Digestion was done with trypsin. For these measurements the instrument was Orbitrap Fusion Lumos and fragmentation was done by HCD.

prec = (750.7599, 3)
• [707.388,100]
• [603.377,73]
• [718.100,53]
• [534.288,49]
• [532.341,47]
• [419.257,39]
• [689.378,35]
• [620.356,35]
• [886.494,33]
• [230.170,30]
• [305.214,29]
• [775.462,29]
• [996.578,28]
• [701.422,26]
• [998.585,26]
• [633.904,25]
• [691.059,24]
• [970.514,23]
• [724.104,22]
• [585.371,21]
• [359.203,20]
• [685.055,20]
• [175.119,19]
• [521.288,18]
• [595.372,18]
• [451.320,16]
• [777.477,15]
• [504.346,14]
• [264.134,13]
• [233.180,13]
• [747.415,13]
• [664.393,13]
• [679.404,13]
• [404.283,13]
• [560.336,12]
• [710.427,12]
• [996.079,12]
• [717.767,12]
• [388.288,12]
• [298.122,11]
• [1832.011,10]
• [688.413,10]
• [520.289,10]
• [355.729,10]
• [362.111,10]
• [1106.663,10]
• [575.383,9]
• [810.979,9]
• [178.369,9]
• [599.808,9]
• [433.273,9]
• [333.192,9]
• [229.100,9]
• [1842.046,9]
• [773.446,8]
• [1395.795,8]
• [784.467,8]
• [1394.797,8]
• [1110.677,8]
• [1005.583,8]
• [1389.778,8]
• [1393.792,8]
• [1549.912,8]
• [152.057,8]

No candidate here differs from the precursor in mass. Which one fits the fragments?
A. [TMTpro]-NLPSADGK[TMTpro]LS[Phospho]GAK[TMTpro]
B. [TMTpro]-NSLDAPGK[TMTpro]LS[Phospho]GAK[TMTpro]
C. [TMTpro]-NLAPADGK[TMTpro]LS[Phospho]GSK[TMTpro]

C ([TMTpro]-NLAPADGK[TMTpro]LS[Phospho]GSK[TMTpro]). The matched b and y ions number 4 for A, 3 for B and 8 for C.

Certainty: 0.95
Peak identities:
| m/z | ion |
|---|---|
| 305.214 | intact tag |
| 419.257 | b1 |
| 451.320 | y1 |
| 504.346 | a2 |
| 532.341 | b2 |
| 575.383 | a3 |
| 585.371 | b3-H2O |
| 595.372 | y3 |
| 603.377 | b3 |
| 633.904 | y7-H3PO4++ |
| 664.393 | y4-H3PO4 |
| 679.404 | b8-H2O++ |
| 688.413 | b8++ |
| 718.100 | prec-H3PO4+++ |
| 773.446 | int(PADGK[TMTpro]) |
| 775.462 | y10-H3PO4++ |
| 777.477 | y5-H3PO4 |
| 810.979 | y11-H3PO4++ |
| 886.494 | b6 |
| 1549.912 | y10-H3PO4 |
| 1832.011 | y12 |